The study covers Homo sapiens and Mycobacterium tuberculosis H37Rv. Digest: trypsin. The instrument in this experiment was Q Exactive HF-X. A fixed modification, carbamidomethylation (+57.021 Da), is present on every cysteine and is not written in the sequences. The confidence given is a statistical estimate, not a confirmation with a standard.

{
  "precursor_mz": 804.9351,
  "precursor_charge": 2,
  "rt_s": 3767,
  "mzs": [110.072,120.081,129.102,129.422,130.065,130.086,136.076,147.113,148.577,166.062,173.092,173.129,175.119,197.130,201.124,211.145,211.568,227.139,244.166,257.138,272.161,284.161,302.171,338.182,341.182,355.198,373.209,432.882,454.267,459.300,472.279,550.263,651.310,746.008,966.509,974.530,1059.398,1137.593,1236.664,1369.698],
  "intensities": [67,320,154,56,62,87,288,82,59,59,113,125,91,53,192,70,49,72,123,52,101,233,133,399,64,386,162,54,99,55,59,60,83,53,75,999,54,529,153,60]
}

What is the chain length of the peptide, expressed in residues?
Length: 14 residues.

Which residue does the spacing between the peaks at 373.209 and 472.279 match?
The gap is 99.070, which matches valine (V), residue mass 99.068.

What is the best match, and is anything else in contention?
SLTAVYPLLTPDYR
Posterior probability: 99%

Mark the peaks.
136.076 is immonium Y, 173.092 is int TA, 173.129 is a2, 175.119 is y1, 201.124 is b2, 211.145 is int PL, 272.161 is int TAV, 284.161 is b3-H2O, 302.171 is b3, 338.182 is y2, 355.198 is b4-H2O, 373.209 is b4, 454.267 is b5-H2O, 472.279 is b5, 550.263 is y4, 651.310 is y5, 974.530 is y8, 1137.593 is y9, 1236.664 is y10

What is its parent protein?
Conserved hypothetical Mce associated protein (Rv3492c, I6YGA5, Mycobacterium tuberculosis), residues 65 to 78.

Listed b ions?
b2, b3, b4 and b5.

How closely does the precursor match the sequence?
The calculated value is m/z 804.9352, and the resulting error is -0.2 ppm.